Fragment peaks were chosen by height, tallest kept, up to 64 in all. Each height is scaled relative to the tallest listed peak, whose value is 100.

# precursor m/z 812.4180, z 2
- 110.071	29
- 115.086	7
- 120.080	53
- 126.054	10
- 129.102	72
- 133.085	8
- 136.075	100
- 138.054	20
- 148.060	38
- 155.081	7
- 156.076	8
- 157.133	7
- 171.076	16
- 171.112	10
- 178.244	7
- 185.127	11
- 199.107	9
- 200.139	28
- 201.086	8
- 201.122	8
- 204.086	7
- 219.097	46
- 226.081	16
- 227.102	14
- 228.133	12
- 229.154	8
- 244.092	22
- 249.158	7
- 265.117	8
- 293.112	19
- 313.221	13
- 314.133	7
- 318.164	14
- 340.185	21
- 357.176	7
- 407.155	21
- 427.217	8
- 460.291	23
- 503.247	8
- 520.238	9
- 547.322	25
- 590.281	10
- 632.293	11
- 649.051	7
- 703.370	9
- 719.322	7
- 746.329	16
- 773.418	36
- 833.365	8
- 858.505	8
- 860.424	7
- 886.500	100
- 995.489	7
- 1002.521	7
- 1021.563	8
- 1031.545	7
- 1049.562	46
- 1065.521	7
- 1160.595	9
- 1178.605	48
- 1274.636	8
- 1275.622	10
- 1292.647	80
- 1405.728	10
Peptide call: KAIFSPELYENIAE, probability 0.99
Modifications: none; Molecular formula: C75H114N16O24; Bond coverage: 11 of 13; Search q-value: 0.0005; From protein: Disintegrin and metalloproteinase domain-containing protein 10 (ADAM10, O14672); Position in protein: 659-672; Protein's organism: Homo sapiens; Neutral mass: 1622.821 Da
Peak labels: 148.06 is y1, 219.10 is y2, 200.14 is b2, 313.22 is b3, 460.29 is b4, 547.32 is b5, 773.42 is b7, 886.50 is b8, 1049.56 is b9, 1178.61 is b10, 1292.65 is b11, 1405.73 is b12, 703.37 is b12^2+, 201.09 is y2-H2O, 1031.55 is b9-H2O, 1160.60 is b10-H2O, 1274.64 is b11-H2O, 1275.62 is b11-NH3, 858.51 is a8, 1021.56 is a9, 157.13 is int. AI-CO, 185.13 is int. AI, 199.11 is int. PE-CO, 226.08 is int. EN-H2O, 227.10 is int. PE, 228.13 is int. NI, 244.09 is int. EN, 265.12 is int. YE-CO, 293.11 is int. YE, 314.13 is int. SPE, 340.19 is int. PEL, 357.18 is int. ENI, 407.16 is int. YEN, 427.22 is int. SPEL, 503.25 is int. PELY, 520.24 is int. LYEN, 632.29 is int. PELYE, 746.33 is int. PELYEN, 120.08 is immonium F, 136.08 is immonium Y

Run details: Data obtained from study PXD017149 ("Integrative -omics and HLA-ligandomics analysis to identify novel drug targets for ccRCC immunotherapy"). This one is from Homo sapiens. Sample details: material: tumor tissue; clinical group: clear cell renal cell carcinoma; extract: HLA class II peptides (Tü39 and L243 immunoprecipitation). These are peptides measured without any protease digest. MS/MS on LTQ Orbitrap, fragmentation by HCD.